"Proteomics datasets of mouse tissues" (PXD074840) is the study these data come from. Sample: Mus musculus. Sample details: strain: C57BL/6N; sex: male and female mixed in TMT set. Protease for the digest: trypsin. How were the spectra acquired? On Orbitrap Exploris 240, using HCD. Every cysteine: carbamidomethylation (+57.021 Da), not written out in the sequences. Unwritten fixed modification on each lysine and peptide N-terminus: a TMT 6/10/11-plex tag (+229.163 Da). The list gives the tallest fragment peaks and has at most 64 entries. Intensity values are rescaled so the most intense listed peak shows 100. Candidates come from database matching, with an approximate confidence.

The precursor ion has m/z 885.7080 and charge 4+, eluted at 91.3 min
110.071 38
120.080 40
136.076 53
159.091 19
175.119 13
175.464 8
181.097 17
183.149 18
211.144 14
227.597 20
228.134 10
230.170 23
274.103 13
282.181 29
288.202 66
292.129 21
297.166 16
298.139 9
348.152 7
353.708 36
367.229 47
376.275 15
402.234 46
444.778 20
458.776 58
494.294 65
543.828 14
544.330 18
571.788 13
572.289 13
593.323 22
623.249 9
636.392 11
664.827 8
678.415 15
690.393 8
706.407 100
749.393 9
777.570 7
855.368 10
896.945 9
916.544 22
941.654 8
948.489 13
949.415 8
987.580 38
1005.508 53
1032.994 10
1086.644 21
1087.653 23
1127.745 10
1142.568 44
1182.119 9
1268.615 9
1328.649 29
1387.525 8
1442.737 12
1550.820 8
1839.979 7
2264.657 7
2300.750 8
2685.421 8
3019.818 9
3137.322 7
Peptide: HPELPLAVYQVSGEFAMLWHGAQAGAFDLR (confidence 0.90)
PTMs: only the fixed ones
Calculated monoisotopic mass: 3538.8023 Da
Share of listed intensity explained: 81%
Backbone bonds with an ion: 14 of 29
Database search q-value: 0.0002
Source protein: Delta-aminolevulinic acid dehydratase (Alad, P10518)
Species: Mus musculus
Peak annotations:
110.071 38 H immonium
120.080 40 F immonium
136.076 53 Y immonium
159.091 19 W immonium
175.119 13 y1
175.464 8 unknown
181.097 17 unknown
183.149 18 internal-LP-CO
211.144 14 internal-LP
227.597 20 unknown
228.134 10 internal-QV
230.170 23 tag ion
274.103 13 internal-SGE
282.181 29 internal-PLA
288.202 66 y2
292.129 21 internal-YQ
297.166 16 b3(2+)
298.139 9 unknown
348.152 7 internal-EFA
353.708 36 b4(2+)
367.229 47 b1
376.275 15 unknown
402.234 46 b5(2+)
444.778 20 unknown
458.776 58 b6(2+)
494.294 65 b7(2+)
543.828 14 b8(2+)
544.330 18 b8(2+)+i
571.788 13 y11(2+)
572.289 13 y11(2+)+i
593.323 22 b3
623.249 9 unknown
636.392 11 unknown
664.827 8 y12(2+)
678.415 15 a4
690.393 8 unknown
706.407 100 b4
749.393 9 y7
777.570 7 unknown
855.368 10 unknown
896.945 9 unknown
916.544 22 b6
941.654 8 unknown
948.489 13 y9
949.415 8 unknown
987.580 38 b7
1005.508 53 y10
1032.994 10 unknown
1086.644 21 b8
1087.653 23 b8+i
1127.745 10 unknown
1142.568 44 y11
1182.119 9 unknown
1268.615 9 y23-NH3(2+)
1328.649 29 y12
1387.525 8 unknown
1442.737 12 unknown
1550.820 8 unknown
1839.979 7 unknown
2264.657 7 unknown
2300.750 8 unknown
2685.421 8 unknown
3019.818 9 unknown
3137.322 7 unknown